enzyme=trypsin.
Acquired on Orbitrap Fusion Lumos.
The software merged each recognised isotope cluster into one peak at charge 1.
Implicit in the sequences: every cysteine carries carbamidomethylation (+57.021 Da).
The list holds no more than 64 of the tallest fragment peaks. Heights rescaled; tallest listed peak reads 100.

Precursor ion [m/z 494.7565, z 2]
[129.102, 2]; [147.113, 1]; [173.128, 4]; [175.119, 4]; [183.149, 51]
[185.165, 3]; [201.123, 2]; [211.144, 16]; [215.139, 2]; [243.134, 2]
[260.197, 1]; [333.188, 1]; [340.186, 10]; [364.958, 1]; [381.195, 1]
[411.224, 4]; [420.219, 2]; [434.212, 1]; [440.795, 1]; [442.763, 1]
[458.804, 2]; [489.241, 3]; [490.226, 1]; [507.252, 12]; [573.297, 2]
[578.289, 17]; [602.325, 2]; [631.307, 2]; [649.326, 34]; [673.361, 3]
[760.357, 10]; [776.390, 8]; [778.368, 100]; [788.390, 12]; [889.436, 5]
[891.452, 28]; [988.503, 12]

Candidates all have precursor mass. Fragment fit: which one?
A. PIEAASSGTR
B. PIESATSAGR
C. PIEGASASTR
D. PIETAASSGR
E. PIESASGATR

A. Matched fragment ions of the b and y series: 11 for A, 6 for B, 6 for C, 6 for D and 6 for E.

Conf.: 0.99
Peak assignments:
175.119	y1
333.188	y3
420.219	y4
507.252	y5
578.289	y6
649.326	y7
778.368	y8
891.452	y9
211.144	b2
340.186	b3
411.224	b4
489.241	y5-H2O
490.226	y5-NH3
760.357	y8-H2O
183.149	a2
988.503	precursor
215.139	internal-IE-CO
243.134	internal-IE